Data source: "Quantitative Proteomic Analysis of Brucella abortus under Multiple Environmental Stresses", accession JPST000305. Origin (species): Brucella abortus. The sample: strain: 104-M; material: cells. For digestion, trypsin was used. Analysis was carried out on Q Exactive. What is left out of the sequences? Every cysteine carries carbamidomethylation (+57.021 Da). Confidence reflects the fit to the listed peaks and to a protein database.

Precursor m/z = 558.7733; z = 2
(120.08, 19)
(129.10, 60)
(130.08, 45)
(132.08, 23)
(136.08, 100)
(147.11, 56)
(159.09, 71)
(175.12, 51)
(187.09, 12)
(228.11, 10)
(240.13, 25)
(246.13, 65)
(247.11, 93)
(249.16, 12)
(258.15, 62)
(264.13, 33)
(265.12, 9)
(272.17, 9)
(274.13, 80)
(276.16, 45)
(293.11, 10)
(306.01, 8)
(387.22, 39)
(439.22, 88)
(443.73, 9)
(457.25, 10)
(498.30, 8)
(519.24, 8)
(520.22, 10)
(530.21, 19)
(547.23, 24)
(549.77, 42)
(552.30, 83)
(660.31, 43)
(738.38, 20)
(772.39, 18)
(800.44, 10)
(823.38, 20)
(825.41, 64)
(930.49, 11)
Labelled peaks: 129.10 y1-H2O | 130.08 y1-NH3 | 136.08 Y immonium | 147.11 y1 | 159.09 W immonium | 258.15 y2-H2O | 264.13 a2 | 265.12 internal-YE-CO | 276.16 y2 | 293.11 internal-YE | 439.22 y3 | 547.23 b4-H2O | 549.77 prec-H2O++ | 552.30 y4 | 660.31 b5-H2O | 738.38 y5 | 823.38 b6-H2O | 825.41 y6
ID: QYSWLYEK, almost certain
Chemical formula: C54H73N11O15; Monoisotopic mass: 1115.5288 Da; Mass error: +2.9 ppm; Organism: Brucella abortus